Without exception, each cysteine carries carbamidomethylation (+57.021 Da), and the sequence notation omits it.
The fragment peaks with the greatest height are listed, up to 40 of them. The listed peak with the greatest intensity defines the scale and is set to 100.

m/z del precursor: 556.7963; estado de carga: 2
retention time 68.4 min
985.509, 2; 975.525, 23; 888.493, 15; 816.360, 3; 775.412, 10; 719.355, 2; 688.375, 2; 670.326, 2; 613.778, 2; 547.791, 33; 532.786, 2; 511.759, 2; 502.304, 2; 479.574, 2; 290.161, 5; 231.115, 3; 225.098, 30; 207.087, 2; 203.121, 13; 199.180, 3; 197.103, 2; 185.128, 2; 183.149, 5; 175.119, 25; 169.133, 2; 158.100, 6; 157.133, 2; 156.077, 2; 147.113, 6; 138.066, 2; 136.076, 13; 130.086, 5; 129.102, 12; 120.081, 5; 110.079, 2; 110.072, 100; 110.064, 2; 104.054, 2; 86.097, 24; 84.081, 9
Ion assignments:
  86.097 Imm-L/I
  110.072 Imm-H
  175.119 y1
  197.103 a2
  207.087 b2-H2O
  225.098 b2
  502.304 y4
  547.791 precursor-H2O++
  688.375 y5
  775.412 y6
  888.493 y7
  975.525 y8
Putative IDs:
1. HSLSWIVDR (confidence 99%)
Theoretical neutral mass: 1111.5774 Da; Explained intensity: 70%; Backbone bonds with an ion: 6 of 8; Organism: Nematostella vectensis; Observed mass: 1111.578 Da; Stretches of unproven order: I6-D8

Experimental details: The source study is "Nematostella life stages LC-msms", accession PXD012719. Species: Nematostella vectensis. The proteins had been digested by trypsin. Instrument: Q Exactive (fragmentation by HCD).